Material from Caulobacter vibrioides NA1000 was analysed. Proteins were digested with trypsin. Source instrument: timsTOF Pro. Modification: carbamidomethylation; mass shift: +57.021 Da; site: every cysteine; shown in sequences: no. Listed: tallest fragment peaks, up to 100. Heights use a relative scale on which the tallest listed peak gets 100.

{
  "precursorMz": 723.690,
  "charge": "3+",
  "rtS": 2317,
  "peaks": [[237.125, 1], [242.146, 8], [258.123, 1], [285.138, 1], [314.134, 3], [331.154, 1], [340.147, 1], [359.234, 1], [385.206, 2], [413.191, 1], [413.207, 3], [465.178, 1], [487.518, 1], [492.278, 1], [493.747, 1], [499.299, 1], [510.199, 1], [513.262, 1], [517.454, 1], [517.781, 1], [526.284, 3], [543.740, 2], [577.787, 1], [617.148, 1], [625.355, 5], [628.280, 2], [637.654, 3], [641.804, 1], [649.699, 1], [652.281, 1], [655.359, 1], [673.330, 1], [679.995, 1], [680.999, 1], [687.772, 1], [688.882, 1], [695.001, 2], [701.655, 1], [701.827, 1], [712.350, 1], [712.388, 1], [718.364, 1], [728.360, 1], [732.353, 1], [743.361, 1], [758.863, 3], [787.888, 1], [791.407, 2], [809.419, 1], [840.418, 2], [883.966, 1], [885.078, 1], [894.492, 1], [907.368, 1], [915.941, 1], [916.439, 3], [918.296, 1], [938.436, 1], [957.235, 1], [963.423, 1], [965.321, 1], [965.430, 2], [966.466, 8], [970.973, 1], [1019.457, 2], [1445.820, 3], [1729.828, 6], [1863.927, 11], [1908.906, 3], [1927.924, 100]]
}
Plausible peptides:
1. LQPTDVIVFHDEIDM[Oxidation]APGR, 90%
PTMs: oxidation on M15
Formula: C95H149N25O31S
Theoretical neutral mass: 2168.0572 Da
Cleavages seen: 5 of 18
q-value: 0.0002
Protein match: Peptidyl-tRNA hydrolase (pth, B8GZU8)
Location: 85-103
Observed mass: 2168.048 Da
Stretches of unproven order: L1-Q2, D5-I7, V8-H10, D11-R19
Interpreted peaks:
ion	m/z
int FH	285.14
int PTD	314.13
int PTDV	413.21
int PTDVIV	625.36
y12++	701.83
y8-CH4SO	840.42
y16++	915.94
y9	1019.46
y15	1729.83
y17-CH4SO	1863.93
y17	1927.92